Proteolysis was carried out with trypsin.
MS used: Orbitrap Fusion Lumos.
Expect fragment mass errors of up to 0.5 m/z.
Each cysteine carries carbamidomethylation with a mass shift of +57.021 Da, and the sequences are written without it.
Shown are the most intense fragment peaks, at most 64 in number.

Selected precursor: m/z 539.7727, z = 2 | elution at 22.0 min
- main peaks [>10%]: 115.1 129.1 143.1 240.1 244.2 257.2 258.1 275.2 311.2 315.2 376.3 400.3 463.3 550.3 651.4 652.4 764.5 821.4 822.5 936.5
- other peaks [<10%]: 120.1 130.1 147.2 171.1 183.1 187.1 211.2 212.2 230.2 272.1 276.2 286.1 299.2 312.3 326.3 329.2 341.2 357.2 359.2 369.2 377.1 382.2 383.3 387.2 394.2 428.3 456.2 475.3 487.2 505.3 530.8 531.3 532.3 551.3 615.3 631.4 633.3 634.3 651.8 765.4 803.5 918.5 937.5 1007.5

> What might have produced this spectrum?
AADGITSSTQK, 99%

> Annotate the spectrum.
y1+ 147.2
y2+ 275.2
y3+ 376.3
y4+ 463.3
y5+ 550.3
y6+ 651.4
y6++ 326.3
y7+ 764.5
y8+ 821.4
y9+ 936.5
y10+ 1007.5
b2+ 143.1
b3+ 258.1
b4+ 315.2
b5+ 428.3
y1-H2O+ 129.1
y2-H2O+ 257.2
y3-NH3+ 359.2
y6-H2O+ 633.3
y8-H2O+ 803.5
y9-H2O+ 918.5
b3-H2O+ 240.1
a2+ 115.1
a3+ 230.2
a5+ 400.3
precursor-H2O++ 530.8
y3+ M+1 377.1
y5+ M+1 551.3
y7+ M+1 765.4
y8+ M+1 822.5
y9+ M+1 937.5

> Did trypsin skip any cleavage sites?
Missed sites: 0.

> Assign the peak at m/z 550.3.
You are looking at y5+ at m/z 550.3, which corresponds to the last 5 residues (SSTQK), charge 1+.

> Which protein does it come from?
Ocp3 (OCP3, B0F9V8), residues 322 to 332.